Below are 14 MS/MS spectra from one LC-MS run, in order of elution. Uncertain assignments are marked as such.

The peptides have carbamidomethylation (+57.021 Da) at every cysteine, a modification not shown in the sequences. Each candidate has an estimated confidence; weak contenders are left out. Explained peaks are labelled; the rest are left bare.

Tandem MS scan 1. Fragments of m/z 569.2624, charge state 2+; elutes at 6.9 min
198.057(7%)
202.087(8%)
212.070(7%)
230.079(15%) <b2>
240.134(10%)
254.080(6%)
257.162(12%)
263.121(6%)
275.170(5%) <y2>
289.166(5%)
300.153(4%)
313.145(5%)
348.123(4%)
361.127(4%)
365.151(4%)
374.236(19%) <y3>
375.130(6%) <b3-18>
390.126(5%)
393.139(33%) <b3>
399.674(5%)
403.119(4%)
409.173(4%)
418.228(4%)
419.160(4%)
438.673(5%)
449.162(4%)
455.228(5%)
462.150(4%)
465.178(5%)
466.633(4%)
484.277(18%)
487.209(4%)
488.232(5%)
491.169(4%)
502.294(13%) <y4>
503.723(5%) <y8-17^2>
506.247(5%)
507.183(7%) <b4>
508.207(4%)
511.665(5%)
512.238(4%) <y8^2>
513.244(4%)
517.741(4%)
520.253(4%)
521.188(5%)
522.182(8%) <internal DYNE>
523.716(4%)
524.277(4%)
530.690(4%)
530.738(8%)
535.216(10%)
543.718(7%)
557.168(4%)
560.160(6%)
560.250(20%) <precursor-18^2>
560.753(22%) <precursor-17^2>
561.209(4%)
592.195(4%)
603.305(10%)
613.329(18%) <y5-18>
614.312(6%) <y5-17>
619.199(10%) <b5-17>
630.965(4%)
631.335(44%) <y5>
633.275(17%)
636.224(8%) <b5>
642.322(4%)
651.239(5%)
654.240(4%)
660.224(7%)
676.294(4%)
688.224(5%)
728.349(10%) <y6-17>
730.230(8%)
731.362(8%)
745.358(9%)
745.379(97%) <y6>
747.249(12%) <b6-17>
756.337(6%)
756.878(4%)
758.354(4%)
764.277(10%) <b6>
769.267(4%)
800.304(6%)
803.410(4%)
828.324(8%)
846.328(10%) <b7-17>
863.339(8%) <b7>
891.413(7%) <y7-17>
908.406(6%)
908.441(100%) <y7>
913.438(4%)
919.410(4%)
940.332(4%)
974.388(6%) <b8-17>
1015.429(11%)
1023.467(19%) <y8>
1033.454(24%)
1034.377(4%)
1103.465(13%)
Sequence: NDYNEQVQK (confident, 99%)

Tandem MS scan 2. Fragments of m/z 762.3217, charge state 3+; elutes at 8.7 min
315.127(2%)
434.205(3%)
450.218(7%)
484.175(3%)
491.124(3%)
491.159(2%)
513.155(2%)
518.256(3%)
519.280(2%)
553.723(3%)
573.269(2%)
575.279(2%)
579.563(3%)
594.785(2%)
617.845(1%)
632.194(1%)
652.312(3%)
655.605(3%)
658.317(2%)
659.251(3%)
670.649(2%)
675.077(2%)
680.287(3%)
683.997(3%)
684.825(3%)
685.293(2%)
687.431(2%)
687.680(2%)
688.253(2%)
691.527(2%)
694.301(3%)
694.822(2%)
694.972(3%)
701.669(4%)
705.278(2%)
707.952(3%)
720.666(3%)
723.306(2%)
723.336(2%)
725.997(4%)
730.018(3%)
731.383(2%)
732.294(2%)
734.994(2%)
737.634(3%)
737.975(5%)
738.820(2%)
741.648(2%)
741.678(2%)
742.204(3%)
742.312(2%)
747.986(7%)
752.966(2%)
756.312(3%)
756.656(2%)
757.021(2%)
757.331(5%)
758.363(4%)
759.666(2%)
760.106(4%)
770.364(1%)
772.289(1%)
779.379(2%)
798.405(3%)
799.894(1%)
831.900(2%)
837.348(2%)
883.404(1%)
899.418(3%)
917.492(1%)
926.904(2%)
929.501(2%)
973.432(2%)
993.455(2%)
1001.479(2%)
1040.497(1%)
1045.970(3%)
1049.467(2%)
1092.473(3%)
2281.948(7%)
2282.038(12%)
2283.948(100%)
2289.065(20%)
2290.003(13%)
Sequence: unassigned

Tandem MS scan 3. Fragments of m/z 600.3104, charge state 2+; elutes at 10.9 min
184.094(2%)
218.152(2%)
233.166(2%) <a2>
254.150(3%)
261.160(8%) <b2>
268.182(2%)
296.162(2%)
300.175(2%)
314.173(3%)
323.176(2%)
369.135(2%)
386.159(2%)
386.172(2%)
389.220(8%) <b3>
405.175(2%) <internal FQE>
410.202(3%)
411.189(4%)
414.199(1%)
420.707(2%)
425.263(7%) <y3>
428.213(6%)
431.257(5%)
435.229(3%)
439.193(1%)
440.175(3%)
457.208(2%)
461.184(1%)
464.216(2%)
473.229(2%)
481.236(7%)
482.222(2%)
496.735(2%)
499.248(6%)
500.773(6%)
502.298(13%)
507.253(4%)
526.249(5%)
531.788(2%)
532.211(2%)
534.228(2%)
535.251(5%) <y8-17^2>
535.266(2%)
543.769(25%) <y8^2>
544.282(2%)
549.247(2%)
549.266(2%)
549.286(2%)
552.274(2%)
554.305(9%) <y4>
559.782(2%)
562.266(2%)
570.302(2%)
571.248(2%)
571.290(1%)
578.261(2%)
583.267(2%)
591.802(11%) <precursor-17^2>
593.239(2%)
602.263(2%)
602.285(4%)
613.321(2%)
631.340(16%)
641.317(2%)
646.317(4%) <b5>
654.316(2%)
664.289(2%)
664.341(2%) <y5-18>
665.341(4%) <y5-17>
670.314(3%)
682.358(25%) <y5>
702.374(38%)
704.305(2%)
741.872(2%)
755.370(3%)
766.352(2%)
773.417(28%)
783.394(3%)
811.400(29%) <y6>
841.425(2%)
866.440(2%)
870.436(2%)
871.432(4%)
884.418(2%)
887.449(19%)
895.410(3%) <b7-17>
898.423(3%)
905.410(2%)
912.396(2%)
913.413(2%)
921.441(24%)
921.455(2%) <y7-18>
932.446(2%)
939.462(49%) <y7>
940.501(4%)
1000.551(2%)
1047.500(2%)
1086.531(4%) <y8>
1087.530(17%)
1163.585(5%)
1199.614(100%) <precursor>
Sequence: LFQEQEHLR (confident, 99%)
Another precursor seems to contribute: EALNAAEANVAK, 2+, precursor 600.81. Ions: b3 314.173, b4 428.213, b5 499.248, y5 502.298, y6 631.340, y7 702.374, y8 773.417

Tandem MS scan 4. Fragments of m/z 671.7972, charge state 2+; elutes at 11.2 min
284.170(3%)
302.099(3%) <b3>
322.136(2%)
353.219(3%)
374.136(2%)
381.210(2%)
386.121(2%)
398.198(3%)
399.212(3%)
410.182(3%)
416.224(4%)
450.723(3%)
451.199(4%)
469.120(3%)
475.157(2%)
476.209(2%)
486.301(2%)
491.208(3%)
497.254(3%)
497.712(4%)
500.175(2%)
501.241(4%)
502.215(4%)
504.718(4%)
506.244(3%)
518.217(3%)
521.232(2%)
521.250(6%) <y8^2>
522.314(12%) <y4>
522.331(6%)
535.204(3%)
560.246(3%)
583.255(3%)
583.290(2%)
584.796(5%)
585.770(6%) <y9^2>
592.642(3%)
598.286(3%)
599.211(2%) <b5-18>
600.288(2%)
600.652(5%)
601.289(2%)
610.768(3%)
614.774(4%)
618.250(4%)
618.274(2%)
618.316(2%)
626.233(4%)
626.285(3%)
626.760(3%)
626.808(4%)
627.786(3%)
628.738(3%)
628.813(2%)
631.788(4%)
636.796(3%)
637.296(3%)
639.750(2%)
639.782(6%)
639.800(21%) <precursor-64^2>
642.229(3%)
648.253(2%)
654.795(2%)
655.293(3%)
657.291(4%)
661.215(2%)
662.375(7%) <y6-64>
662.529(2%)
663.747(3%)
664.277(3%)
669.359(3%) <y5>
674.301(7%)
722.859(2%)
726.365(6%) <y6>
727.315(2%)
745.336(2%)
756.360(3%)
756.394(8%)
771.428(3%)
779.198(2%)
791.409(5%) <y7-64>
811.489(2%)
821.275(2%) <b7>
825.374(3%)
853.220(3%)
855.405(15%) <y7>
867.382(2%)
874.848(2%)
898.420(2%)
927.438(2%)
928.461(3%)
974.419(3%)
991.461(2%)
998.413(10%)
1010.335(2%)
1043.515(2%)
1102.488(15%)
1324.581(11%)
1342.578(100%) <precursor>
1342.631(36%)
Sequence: DGEWEGM[+15.9949]PLHR (probable, 90%)

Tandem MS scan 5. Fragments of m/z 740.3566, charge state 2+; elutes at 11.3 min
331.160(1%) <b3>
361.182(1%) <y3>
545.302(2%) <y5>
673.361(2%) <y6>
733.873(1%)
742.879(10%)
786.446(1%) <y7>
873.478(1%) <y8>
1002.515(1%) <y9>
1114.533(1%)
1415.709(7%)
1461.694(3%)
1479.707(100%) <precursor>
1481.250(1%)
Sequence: SKDM[+15.9949]ESIQAIADR (probable, 90%)

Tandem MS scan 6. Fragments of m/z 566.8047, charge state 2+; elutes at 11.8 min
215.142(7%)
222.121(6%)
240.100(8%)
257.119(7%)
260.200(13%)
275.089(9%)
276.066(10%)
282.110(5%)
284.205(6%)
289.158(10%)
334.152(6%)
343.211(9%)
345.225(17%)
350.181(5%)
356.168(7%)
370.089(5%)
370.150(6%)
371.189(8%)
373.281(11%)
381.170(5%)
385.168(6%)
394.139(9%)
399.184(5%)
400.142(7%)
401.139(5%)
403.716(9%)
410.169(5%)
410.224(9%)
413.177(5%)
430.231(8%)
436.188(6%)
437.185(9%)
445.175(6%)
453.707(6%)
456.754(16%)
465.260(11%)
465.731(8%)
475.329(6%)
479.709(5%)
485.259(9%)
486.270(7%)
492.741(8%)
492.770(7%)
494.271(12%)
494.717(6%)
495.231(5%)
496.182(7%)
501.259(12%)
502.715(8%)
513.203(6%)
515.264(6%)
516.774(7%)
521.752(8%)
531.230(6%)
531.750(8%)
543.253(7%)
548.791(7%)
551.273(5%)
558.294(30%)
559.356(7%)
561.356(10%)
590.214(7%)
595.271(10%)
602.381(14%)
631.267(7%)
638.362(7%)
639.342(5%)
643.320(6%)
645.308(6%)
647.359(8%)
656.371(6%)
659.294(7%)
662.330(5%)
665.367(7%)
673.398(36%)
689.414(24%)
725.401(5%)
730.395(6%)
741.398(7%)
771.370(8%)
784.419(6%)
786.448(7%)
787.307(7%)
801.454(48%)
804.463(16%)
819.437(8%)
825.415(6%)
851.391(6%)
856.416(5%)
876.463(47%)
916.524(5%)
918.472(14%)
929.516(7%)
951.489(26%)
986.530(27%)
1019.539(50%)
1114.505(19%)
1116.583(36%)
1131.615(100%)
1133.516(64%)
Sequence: unknown
A peptide near this m/z would explain some peaks: FGQQNTIAVR, 2+, precursor 567.31. Ions: y3 345.225, y5 559.356, y6 673.398, y7 801.454, y8 929.516

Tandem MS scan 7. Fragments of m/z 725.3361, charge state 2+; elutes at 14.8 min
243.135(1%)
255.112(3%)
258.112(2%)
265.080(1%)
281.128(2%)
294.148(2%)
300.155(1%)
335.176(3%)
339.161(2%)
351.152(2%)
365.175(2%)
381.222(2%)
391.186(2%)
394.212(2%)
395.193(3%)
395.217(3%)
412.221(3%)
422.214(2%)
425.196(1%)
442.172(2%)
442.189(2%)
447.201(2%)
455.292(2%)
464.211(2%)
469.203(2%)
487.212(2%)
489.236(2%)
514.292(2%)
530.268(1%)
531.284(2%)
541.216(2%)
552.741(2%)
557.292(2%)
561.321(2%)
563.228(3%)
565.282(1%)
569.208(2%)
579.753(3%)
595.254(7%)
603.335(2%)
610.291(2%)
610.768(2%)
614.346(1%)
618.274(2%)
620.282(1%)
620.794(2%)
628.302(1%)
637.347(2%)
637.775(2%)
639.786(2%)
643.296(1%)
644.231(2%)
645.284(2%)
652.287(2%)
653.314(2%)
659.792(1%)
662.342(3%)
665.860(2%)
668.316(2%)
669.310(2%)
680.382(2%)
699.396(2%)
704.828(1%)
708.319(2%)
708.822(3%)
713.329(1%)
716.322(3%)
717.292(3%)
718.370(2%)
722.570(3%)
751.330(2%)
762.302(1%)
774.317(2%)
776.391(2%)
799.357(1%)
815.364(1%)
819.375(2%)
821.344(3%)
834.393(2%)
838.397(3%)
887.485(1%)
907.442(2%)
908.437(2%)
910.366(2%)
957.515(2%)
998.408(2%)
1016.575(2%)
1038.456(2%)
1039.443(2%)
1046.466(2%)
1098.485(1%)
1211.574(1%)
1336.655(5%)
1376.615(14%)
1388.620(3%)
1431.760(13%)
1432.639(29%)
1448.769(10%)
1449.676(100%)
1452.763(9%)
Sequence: none found

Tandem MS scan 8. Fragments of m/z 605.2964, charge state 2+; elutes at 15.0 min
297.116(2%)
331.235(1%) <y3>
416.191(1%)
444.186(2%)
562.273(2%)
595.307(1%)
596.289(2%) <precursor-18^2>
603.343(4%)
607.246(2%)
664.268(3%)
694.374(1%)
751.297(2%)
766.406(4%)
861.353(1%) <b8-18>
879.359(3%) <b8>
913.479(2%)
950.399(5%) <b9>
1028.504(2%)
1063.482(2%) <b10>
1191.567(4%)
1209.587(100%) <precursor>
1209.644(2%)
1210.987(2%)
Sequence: VMDLM[+15.9949]ESGALK (unlikely, 25%); alternatively VM[+15.9949]DLMESGALK (unlikely, 10%)
Too few site-determining ions to place the modification firmly.

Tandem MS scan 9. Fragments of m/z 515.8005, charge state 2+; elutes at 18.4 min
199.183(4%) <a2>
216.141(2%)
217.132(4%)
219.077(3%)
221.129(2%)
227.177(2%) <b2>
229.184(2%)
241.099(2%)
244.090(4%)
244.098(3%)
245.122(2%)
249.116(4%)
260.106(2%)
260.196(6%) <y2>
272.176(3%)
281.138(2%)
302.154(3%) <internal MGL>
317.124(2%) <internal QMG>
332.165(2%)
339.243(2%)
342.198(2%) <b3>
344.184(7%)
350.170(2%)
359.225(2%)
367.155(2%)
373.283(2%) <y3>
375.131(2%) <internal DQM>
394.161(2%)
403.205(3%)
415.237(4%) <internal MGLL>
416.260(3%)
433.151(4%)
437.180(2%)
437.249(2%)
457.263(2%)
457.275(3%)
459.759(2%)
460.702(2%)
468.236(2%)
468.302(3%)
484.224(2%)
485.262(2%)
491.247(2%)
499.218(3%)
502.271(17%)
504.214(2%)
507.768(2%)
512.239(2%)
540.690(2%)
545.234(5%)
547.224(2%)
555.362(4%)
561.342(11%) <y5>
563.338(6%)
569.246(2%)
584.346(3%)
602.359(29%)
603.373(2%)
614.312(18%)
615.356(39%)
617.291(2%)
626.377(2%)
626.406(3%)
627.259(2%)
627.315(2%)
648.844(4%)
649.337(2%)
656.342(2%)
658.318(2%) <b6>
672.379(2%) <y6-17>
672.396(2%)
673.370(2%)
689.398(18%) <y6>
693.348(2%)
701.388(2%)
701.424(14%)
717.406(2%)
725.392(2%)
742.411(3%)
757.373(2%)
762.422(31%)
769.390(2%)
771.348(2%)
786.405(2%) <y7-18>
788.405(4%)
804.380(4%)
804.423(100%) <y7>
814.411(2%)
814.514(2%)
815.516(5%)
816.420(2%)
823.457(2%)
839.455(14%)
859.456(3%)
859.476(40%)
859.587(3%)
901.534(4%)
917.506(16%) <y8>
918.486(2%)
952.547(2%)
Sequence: LIDQMGLLK (probable, 85%)
Another precursor seems to contribute: TFTLELPKPPSGEK, 3+, precursor 515.28. Ions: b3 350.170, y6 614.312, y7 742.411, y8 839.455, y9 952.547

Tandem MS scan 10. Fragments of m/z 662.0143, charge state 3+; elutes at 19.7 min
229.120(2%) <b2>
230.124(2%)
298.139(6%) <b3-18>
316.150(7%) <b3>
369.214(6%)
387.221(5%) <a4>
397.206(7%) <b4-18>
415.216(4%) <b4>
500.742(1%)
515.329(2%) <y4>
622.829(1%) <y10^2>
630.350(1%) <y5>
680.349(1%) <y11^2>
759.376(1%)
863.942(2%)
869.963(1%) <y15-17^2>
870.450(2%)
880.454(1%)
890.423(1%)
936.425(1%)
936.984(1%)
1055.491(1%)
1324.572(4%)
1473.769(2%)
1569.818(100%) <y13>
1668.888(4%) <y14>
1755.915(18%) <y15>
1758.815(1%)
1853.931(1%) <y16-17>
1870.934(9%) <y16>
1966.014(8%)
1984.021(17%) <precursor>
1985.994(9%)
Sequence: LDSVPLDDRETLDLLNR (confident, 99%)

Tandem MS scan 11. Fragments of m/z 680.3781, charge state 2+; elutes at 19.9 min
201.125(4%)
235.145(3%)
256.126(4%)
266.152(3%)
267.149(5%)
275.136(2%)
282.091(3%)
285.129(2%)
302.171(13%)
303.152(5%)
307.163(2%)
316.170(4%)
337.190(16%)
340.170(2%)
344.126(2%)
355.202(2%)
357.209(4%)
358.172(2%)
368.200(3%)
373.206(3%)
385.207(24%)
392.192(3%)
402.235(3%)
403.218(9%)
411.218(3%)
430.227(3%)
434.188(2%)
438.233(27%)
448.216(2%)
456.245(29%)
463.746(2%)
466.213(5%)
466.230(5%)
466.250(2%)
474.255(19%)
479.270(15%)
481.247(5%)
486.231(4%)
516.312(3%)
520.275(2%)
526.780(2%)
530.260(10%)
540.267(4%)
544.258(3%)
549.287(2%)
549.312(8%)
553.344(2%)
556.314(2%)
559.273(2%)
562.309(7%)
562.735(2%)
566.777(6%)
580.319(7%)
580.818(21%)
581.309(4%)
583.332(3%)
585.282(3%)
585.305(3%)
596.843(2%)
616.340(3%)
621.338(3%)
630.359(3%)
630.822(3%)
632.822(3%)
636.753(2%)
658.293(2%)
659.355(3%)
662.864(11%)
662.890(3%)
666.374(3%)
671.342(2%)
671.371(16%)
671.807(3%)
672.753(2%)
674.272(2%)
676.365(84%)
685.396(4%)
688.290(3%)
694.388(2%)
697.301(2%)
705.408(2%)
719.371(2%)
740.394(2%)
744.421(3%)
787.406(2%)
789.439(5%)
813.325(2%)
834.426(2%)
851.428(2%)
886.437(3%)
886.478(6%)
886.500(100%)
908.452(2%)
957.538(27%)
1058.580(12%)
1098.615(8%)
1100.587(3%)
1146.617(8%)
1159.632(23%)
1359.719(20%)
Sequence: no reliable match

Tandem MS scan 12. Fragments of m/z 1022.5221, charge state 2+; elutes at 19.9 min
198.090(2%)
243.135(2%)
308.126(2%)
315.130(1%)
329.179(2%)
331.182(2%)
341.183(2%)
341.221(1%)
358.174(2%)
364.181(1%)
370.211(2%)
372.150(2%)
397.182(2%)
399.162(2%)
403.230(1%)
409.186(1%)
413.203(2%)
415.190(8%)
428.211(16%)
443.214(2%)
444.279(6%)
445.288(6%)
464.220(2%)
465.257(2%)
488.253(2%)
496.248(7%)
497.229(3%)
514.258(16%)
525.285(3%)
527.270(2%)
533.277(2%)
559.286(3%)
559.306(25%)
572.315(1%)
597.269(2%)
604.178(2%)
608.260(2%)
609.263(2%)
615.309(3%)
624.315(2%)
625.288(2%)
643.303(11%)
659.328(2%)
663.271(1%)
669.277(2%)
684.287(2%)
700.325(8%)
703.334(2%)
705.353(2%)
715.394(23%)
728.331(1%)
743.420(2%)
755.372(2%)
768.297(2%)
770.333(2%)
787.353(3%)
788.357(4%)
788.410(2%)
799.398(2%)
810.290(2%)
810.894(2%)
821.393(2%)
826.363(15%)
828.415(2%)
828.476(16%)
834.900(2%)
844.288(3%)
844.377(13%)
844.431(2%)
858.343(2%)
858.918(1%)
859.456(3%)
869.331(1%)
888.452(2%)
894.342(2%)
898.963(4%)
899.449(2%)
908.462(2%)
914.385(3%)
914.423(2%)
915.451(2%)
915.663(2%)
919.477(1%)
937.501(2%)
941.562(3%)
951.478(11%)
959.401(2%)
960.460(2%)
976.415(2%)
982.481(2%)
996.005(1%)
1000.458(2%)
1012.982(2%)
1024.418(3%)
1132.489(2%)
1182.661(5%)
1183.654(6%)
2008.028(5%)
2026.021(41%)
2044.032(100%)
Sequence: no peptide assigned

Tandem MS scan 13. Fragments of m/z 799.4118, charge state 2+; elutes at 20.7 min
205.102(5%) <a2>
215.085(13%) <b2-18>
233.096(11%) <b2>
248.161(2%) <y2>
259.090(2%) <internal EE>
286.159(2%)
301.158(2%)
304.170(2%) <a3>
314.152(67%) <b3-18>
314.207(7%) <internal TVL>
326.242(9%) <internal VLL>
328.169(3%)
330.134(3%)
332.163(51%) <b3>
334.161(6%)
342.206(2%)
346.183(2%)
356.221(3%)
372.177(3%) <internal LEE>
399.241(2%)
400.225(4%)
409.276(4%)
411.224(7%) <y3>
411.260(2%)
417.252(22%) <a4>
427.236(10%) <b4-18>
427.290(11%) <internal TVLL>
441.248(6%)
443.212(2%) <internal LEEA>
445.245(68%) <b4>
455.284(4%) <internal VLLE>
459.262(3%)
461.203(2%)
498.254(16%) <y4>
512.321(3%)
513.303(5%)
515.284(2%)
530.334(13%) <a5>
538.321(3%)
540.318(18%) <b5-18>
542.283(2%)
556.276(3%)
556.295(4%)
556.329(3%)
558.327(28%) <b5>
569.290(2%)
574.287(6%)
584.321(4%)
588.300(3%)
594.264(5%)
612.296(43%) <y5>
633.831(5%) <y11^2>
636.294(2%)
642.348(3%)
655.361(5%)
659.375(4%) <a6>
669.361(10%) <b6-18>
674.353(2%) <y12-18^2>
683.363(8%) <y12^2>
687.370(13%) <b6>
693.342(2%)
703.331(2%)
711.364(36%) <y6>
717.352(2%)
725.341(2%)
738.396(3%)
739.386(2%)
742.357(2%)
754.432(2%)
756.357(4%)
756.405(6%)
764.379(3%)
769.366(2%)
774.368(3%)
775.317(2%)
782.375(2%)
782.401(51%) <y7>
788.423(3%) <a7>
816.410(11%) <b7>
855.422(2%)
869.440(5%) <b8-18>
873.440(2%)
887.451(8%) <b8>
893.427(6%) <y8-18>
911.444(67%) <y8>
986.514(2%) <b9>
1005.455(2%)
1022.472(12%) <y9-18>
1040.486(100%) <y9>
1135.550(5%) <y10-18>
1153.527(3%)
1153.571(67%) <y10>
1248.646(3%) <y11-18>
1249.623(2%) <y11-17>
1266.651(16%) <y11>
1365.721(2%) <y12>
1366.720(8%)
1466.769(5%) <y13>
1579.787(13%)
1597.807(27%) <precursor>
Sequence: MTVLLEEAVNSYTK (confident, 99%)

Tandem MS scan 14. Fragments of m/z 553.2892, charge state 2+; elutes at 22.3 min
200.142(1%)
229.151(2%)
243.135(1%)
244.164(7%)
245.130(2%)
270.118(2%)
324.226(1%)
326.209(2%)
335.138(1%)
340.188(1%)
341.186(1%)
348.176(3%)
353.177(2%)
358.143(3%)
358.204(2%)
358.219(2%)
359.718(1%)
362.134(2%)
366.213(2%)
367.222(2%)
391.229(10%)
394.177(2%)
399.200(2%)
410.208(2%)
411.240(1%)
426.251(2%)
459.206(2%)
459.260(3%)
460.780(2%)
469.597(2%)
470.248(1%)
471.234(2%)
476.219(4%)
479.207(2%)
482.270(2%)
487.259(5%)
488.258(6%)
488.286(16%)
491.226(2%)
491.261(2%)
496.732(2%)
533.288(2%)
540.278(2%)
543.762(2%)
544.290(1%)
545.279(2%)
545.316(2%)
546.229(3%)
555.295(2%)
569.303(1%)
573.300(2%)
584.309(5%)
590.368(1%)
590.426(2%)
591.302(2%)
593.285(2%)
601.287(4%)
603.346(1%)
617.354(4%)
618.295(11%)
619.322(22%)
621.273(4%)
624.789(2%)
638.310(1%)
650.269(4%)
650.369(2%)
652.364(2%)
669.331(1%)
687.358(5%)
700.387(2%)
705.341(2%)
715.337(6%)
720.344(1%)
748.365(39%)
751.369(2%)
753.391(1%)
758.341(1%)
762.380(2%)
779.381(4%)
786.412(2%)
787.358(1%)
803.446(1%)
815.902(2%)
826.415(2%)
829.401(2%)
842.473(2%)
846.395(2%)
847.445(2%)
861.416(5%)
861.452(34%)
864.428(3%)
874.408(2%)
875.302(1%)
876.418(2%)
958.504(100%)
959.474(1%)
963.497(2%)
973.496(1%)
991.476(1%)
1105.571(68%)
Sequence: none found

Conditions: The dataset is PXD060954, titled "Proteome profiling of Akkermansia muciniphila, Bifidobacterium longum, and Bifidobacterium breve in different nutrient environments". The specimen is from Akkermansia muciniphila ATCC BAA-835. Sample details: strain: ATCC BAA-835; treatment: monoculture; medium: BHI base medium; material: cell pellet; time: 24 h. enzyme=trypsin. The spectra were recorded on timsTOF Pro.